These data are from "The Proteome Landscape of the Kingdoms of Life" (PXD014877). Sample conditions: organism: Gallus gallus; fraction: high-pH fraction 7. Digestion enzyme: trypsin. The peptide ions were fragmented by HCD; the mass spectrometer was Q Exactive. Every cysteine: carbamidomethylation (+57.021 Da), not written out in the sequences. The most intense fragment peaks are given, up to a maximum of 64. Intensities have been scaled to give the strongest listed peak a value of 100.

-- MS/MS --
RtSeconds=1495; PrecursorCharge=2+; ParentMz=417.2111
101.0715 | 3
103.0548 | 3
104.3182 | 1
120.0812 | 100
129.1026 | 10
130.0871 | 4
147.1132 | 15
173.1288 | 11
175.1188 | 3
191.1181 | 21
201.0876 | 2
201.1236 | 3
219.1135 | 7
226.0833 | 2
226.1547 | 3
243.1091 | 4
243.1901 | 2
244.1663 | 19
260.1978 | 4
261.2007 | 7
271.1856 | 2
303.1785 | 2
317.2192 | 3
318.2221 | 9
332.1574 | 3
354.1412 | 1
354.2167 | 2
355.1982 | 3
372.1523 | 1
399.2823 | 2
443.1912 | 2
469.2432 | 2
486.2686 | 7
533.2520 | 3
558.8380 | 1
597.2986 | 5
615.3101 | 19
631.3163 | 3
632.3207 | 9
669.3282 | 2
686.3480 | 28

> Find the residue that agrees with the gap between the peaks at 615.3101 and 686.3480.
Gap 71.0379: alanine (A), residue mass 71.0371.

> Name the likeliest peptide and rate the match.
1. FAENQPK [secure, 99%]

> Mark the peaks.
y1 = 147.11; y2 = 244.17; y4 = 486.27; y5 = 615.31; y6 = 686.35; b2 = 219.11; y1-H2O = 129.10; y1-NH3 = 130.09; y2-H2O = 226.15; y3-H2O = 354.22; y3-NH3 = 355.20; y4-NH3 = 469.24; y5-H2O = 597.30; y6-NH3 = 669.33; a2 = 191.12; int AE = 201.09; int NQ = 243.11; int ENQ-H2O = 354.14; int ENQ = 372.15; int AENQ = 443.19; Q immonium = 101.07; F immonium = 120.08

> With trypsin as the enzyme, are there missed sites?
No missed sites.

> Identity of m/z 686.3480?
You are looking at y6 at m/z 686.3480, which corresponds to the last 6 residues (AENQPK), charge 1+.